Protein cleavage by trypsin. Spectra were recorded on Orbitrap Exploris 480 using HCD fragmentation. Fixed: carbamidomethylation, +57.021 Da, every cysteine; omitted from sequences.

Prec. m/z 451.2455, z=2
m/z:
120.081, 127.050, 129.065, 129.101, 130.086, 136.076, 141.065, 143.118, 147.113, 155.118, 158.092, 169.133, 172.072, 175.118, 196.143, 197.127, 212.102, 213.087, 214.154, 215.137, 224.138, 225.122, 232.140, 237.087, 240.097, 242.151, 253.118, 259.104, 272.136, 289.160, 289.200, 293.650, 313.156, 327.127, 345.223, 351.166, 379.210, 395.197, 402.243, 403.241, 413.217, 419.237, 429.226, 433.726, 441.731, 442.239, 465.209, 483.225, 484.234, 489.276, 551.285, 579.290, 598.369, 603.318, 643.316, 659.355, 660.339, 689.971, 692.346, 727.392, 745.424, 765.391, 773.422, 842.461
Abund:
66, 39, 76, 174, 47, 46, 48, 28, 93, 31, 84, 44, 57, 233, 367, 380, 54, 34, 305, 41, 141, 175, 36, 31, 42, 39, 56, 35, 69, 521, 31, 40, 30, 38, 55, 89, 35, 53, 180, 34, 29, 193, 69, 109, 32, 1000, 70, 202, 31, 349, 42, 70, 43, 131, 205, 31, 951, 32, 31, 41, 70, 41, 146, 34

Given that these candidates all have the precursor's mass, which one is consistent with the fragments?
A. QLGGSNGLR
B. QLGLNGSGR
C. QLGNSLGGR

QLGNSLGGR, option C. Matching the b and y ions to the spectrum gives 6 for A, 6 for B and 10 for C.

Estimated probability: 99%
Interpreted peaks:
| m/z | ion |
|---|---|
| 175.118 | y1 +R |
| 232.140 | y2 +G |
| 289.160 | y3 +G |
| 402.243 | y4 +L |
| 489.276 | y5 +S |
| 603.318 | y6 +N |
| 660.339 | y7 +G |
| 773.422 | y8 +L |
| 242.151 | b2 +QL |
| 413.217 | b4 +GN |
| 158.092 | y1-NH3 |
| 272.136 | y3-NH3 |
| 293.650 | y6-NH3 2+ |
| 643.316 | y7-NH3 |
| 224.138 | b2-H2O |
| 225.122 | b2-NH3 |
| 214.154 | a2 |
| 442.239 | precursor-H2O 2+ |
| 172.072 | GN internal |
| 259.104 | GNS internal |